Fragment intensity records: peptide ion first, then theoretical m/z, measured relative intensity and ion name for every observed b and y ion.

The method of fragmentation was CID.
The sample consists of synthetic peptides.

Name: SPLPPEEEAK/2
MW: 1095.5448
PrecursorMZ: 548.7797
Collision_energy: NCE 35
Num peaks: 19
185.092 3 b2
218.150 4 y2
298.176 25 b3
347.193 1 y3
351.669 1 y6++
395.229 3 b4
400.195 27 y7++
456.737 33 y8++
476.235 2 y4
492.282 9 b5
505.264 6 y9++
605.278 2 y5
621.324 1 b6
702.330 16 y6
750.367 1 b7
799.383 100 y7
879.409 5 b8
912.467 8 y8
950.447 2 b9

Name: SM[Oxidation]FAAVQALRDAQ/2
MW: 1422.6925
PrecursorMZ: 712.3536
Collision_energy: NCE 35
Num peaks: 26
218.114 2 y2
235.075 5 b2
333.140 10 y3
382.143 7 b3
453.180 10 b4
489.242 77 y4
524.217 16 b5
546.287 7 b10++
595.320 13 y11++
602.326 35 y5
603.800 57 b11++
623.286 33 b6
639.319 69 b12++
668.838 6 y12++
673.363 40 y6
751.344 17 b7
801.421 59 y7
822.381 22 b8
900.490 36 y8
935.466 50 b9
971.527 32 y9
1042.564 12 y10
1091.567 45 b10
1189.632 14 y11
1206.594 15 b11
1277.631 100 b12

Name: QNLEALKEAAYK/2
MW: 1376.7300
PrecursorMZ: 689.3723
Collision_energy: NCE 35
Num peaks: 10
310.176 25 y2
452.250 50 y4
581.293 75 y5
616.320 25 b11++
625.343 50 y11++
709.388 75 y6
822.472 50 y7
893.509 100 y8
1022.552 75 y9
1135.636 50 y10

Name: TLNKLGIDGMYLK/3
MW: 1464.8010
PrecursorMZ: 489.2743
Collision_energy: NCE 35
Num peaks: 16
215.139 11 b2
363.678 2 y6++
370.737 2 b7++
420.220 1 y7++
423.260 1 y3
428.250 2 b8++
554.301 2 y4
569.320 3 y10++
603.813 1 b11++
611.322 5 y5
626.342 100 y11++
682.884 8 y12++
726.349 8 y6
740.466 2 b7
896.455 2 y8
1009.539 1 y9

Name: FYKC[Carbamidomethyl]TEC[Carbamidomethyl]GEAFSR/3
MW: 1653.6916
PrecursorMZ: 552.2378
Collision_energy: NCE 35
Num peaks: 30
175.119 2 y1
240.632 2 y4++
262.151 8 y2
305.153 1 y5++
311.139 10 b2
350.660 1 b5++
409.219 32 y3
413.679 30 y7++
415.181 16 b6++
439.234 2 b3
478.201 4 y8++
480.257 50 y4
495.196 20 b7++
523.707 7 b8++
528.724 2 y9++
588.228 24 b9++
599.265 3 b4
608.740 4 y10++
609.299 21 y5
623.747 17 b10++
666.321 42 y6
672.787 100 y11++
697.281 16 b11++
700.312 5 b5
754.319 19 y12++
826.351 27 y7
829.355 16 b6
955.394 1 y8
989.386 2 b7
1046.407 1 b8

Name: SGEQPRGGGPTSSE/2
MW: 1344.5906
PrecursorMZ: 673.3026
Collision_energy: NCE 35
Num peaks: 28
235.092 8 y2
274.103 7 b3
322.124 4 y3
356.672 2 b7++
402.162 25 b4
423.172 2 y4
472.725 8 y10++
499.215 3 b5
512.744 13 b11++
520.225 17 y5
536.755 28 y11++
556.260 33 b12++
577.246 4 y6
599.776 50 b13++
601.276 11 y12++
629.787 13 y13++
634.268 10 y7
655.316 95 b6
691.289 10 y8
712.337 2 b7
769.359 4 b8
826.380 8 b9
847.390 6 y9
944.443 100 y10
1024.481 34 b11
1072.502 4 y11
1111.513 28 b12
1201.544 2 y12

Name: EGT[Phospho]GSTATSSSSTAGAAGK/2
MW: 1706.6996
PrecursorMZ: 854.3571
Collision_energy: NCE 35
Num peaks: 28
275.171 9 y3
346.208 3 y4
368.085 5 b3
403.230 17 y5
474.267 11 y6
512.139 2 b5
575.315 9 y7
613.187 1 b6
662.347 17 y8
670.818 2 y16++
684.224 2 b7
749.379 36 y9
761.325 1 y17++
785.271 2 b8
789.836 1 y18++
836.411 100 y10
923.443 67 y11
959.335 1 b10
1024.491 82 y12
1046.367 1 b11
1095.528 33 y13
1196.575 26 y14
1283.607 4 y15
1305.484 2 b14
1340.629 10 y16
1362.506 1 b15
1433.543 2 b16
1504.580 3 b17

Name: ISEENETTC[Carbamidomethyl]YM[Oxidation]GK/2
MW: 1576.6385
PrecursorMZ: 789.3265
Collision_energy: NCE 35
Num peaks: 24
330.166 2 b3
351.170 11 y3
459.209 9 b4
514.233 27 y4
560.226 2 y9++
573.251 8 b5
624.747 3 y10++
674.264 54 y5
689.268 23 y11++
702.294 29 b6
732.784 18 y12++
775.311 59 y6
803.342 4 b7
876.359 100 y7
904.389 5 b8
1005.402 28 y8
1064.420 5 b9
1119.445 38 y9
1227.483 7 b10
1248.487 23 y10
1374.519 14 b11
1377.530 8 y11
1431.540 2 b12
1464.562 4 y12

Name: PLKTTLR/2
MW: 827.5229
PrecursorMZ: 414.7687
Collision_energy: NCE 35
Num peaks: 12
175.119 7 y1
211.144 22 b2
288.203 2 y2
309.700 18 y5++
339.239 10 b3
366.242 15 y6++
389.251 12 y3
440.287 3 b4
490.298 59 y4
618.393 100 y5
654.419 4 b6
731.477 14 y6

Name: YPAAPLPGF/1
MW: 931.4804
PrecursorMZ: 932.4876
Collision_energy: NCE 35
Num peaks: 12
320.160 54 y3
332.160 3 b3
403.198 8 b4
433.245 2 y4
500.250 6 b5
530.297 48 y5
601.334 16 y6
613.334 100 b6
672.372 3 y7
710.387 4 b7
767.409 21 b8
769.424 6 y8

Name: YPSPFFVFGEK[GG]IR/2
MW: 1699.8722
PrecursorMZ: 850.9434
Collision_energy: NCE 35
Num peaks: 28
261.123 5 b2
288.203 4 y2
348.155 10 b3
432.240 2 y6++
445.208 2 b4
530.341 17 y3
555.309 5 y8++
592.277 4 b5
628.843 4 y9++
659.383 13 y4
677.369 64 y10++
707.346 5 b11++
716.405 77 y5
720.885 29 y11++
739.345 10 b6
763.888 2 b12++
769.412 35 y12++
838.413 15 b7
863.473 100 y6
962.542 61 y7
985.482 8 b8
1109.610 55 y8
1171.546 3 b10
1256.679 9 y9
1353.731 51 y10
1413.684 2 b11
1440.763 23 y11
1526.768 7 b12